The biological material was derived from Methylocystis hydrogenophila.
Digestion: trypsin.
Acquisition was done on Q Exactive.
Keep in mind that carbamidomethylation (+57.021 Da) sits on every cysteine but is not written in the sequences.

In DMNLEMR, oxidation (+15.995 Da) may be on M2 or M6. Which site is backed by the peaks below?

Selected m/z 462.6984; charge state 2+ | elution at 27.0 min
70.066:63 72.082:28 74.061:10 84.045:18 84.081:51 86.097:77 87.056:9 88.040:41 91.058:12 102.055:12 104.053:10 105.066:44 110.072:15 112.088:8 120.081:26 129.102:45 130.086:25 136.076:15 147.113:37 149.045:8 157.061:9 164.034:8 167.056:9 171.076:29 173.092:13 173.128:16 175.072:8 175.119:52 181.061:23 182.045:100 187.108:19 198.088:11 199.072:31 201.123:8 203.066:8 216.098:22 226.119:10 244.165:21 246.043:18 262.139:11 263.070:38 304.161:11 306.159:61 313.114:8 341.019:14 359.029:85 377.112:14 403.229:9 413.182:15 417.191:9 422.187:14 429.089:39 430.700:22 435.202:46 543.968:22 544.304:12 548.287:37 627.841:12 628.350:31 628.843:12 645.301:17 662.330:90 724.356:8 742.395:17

ion(s): y2 at 306.159, y3 at 435.202 and y5 at 662.330 | fits: M2 | does not fit: M6. site: M2 | peptide: DM[Oxidation]NLEMR.

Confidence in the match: 0.99
Marked peaks: 84.045 = imm E-18, 86.097 = imm L/I, 87.056 = imm N, 88.040 = a1, 102.055 = imm E, 104.053 = imm M, 112.088 = imm R-17, 175.119 = y1, 199.072 = b2-64, 263.070 = b2, 306.159 = y2, 313.114 = b3-64, 377.112 = b3, 417.191 = y3-18, 430.700 = parent-64^2+, 435.202 = y3, 548.287 = y4, 645.301 = y5-17, 662.330 = y5